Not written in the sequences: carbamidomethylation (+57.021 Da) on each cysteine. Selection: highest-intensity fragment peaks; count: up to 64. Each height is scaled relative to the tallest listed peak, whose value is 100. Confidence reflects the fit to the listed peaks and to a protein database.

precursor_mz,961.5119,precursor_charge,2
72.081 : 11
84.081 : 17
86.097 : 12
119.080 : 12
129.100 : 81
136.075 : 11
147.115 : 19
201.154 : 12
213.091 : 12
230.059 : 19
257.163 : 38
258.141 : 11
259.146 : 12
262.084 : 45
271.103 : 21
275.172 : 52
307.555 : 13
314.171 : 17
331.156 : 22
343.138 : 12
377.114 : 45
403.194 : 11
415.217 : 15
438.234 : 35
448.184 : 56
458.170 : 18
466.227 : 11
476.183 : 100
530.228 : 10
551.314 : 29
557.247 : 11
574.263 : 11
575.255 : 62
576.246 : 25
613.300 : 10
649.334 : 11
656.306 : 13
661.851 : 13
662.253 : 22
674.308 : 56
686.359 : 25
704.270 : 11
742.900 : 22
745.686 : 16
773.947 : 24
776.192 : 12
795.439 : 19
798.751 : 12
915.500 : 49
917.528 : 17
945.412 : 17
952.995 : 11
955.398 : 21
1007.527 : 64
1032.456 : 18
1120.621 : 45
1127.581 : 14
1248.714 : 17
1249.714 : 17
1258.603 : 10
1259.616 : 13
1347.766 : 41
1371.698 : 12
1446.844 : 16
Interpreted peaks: 147.115 y1; 275.172 y2; 438.234 y3; 551.314 y4; 795.439 y6; 1007.527 y8; 1120.621 y9; 1248.714 y10; 1347.766 y11; 1446.844 y12; 262.084 b2; 377.114 b3; 476.183 b4; 575.255 b5; 674.308 b6; 915.500 b8; 1127.581 b10; 1258.603 b11; 1371.698 b12; 686.359 b12^2+; 742.900 b13^2+; 257.163 y2-H2O; 258.141 y2-NH3; 458.170 b4-H2O; 557.247 b5-H2O; 656.306 b6-H2O; 952.995 precursor-NH3^2+; 314.171 int DVV; 72.081 immonium V; 84.081 immonium K-NH3; 86.097 immonium L/I; 136.075 immonium Y; 1249.714 y10 13C; 1259.616 b11 13C
Proposed peptide: TCDVVVKLPDMILYQK (confident)
Mods: only the fixed ones; Elemental formula: C86H144N20O25S2; Calculated mass: 1921.0053 Da; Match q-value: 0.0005; Precursor neutral mass: 1921.009 Da; Stretches of unproven order: T1-C2, P9-D10

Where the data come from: Protease used: trypsin. Fragmented by CID.